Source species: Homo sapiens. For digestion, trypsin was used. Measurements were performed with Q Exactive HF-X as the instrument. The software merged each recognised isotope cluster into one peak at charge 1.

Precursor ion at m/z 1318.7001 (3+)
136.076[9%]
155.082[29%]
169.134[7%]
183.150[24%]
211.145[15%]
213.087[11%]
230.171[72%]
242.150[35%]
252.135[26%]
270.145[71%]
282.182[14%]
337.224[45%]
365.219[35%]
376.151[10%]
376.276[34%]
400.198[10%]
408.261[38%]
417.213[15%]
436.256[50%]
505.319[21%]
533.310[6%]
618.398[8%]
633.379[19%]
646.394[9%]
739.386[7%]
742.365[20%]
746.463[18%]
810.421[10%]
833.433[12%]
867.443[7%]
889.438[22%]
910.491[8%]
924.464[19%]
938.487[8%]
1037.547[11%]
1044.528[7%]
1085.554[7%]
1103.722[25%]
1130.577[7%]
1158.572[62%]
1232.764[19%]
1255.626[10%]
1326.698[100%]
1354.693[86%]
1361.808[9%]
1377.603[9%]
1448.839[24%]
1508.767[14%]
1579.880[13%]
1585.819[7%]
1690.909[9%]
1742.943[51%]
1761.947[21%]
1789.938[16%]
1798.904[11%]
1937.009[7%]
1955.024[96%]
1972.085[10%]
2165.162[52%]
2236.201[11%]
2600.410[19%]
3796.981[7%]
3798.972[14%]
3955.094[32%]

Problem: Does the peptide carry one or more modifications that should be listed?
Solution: Yes, modified as follows: acetylation on the N-terminus, a TMT 6/10/11-plex tag on K28 and a TMT 6/10/11-plex tag on K32.

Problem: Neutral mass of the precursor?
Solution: 3953.078 Da, the result of (m/z minus 1.00728) times 3.

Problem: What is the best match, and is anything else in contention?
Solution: [+42.0106]-AGVFPYRGPGNPVPGPLAPLPDYMSEEK[+229.1629]LQEK[+229.1629]
Assignment confidence: 99%

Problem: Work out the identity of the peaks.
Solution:
1326.698 → a13
1955.024 → y12
1354.693 → b13
230.171 → cleaved tag
270.145 → b3
1158.572 → b11
2165.162 → y14
1742.943 → y10
436.256 → int PGPLA
365.219 → y4-NH3++
242.150 → a3
376.276 → y1
155.082 → int GP
252.135 → b3-H2O
1103.722 → y5
1448.839 → y8
183.150 → int PL-CO
1761.947 → a18
505.319 → y2
1232.764 → y6
633.379 → y3
2600.410 → y19
746.463 → y4
1789.938 → b18
211.145 → int PL
417.213 → b4
282.182 → int PLA
1508.767 → b15
1579.880 → y9
833.433 → b7
2236.201 → y15
213.087 → int PD
1255.626 → b12
376.151 → int PDY
1361.808 → y7
136.076 → immonium Y
1937.009 → y12-H2O
1044.528 → b10
1130.577 → a11
533.310 → int PGPLAP

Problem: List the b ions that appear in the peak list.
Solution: b3, b4, b7, b10, b11, b12, b13, b15 and b18.

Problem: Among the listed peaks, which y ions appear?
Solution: y1, y2, y3, y4, y5, y6, y7, y8, y9, y10, y12, y14, y15 and y19.

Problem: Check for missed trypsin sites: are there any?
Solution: The chain stayed uncut after R7 and K28, which makes 2.